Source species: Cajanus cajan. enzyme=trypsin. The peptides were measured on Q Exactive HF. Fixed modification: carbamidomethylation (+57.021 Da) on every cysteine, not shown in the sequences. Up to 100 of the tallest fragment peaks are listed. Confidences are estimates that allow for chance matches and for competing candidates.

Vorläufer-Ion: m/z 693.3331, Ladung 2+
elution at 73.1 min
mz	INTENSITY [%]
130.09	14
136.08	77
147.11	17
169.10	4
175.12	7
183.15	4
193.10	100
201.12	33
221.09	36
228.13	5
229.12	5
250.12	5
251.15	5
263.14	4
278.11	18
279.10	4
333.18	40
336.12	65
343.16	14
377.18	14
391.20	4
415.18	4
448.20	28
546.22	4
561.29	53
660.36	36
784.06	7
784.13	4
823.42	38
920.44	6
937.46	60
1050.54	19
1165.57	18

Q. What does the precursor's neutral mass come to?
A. That works out to 1384.652 Da: (m/z − 1.00728) × 2.

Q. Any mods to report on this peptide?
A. None.

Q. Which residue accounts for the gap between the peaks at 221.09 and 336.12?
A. For a gap of 115.03, the match is aspartate (D), with residue mass 115.03.

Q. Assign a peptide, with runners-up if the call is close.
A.
1) GYDINYVLDGEK | 0.99

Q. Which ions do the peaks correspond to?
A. 130.09 [y(1)-NH3], 136.08 [imm(Y)], 147.11 [y(1)], 193.10 [a(2)], 201.12 [internal DI-CO], 221.09 [b(2)], 228.13 [internal IN], 229.12 [internal DI], 250.12 [internal NY-CO], 263.14 [internal YV], 278.11 [internal NY], 279.10 [internal YD], 333.18 [y(3)], 336.12 [b(3)], 343.16 [internal DIN], 377.18 [internal NYV], 391.20 [internal INY], 415.18 [internal LDGE], 448.20 [y(4)], 546.22 [b(5)-NH3], 561.29 [y(5)], 660.36 [y(6)], 823.42 [y(7)], 937.46 [y(8)], 1050.54 [y(9)], 1165.57 [y(10)]

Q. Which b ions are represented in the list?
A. b2 and b3.